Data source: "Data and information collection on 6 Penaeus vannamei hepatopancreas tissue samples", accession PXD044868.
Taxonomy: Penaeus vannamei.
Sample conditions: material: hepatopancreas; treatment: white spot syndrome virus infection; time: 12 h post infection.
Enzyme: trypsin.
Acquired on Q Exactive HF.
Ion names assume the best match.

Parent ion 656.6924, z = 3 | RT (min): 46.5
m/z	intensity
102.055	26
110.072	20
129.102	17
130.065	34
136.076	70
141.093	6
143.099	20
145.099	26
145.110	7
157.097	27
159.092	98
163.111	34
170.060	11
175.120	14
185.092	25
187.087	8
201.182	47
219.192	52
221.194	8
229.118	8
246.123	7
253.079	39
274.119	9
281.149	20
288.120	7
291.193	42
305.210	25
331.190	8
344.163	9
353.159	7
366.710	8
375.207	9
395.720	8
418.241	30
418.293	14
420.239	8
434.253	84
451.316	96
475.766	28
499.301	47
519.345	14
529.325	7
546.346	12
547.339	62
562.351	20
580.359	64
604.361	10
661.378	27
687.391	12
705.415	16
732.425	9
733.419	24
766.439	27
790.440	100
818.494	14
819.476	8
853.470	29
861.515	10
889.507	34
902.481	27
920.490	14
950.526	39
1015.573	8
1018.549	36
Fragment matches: 451.316 (y1) | 580.359 (y2) | 766.439 (y3) | 853.470 (y4) | 950.526 (y5) | 475.766 (y5 2+) | 434.253 (b1) | 547.339 (b2) | 733.419 (b3) | 790.440 (b4) | 889.507 (b5) | 1018.549 (b6) | 562.351 (y2-H2O) | 375.207 (y3-NH3 2+) | 529.325 (b2-H2O) | 519.345 (a2) | 705.415 (a3) | 861.515 (a5) | 129.102 (internal GV-CO) | 157.097 (internal GV) | 185.092 (internal PS) | 229.118 (internal VE) | 246.123 (internal SW-CO) | 274.119 (internal SW) | 102.055 (E immonium) | 159.092 (W immonium) | 305.210 (cleaved tag)
Possible sequences: {"[iTRAQ8plex]-EIWGVEPSWEK[iTRAQ8plex]": "99%"}
PTMs: an iTRAQ 8-plex tag on the N-terminus and an iTRAQ 8-plex tag on K11
Calculated mass: 1967.0614 Da
Intensity explained: 56%
Cleavages seen: 10 of 10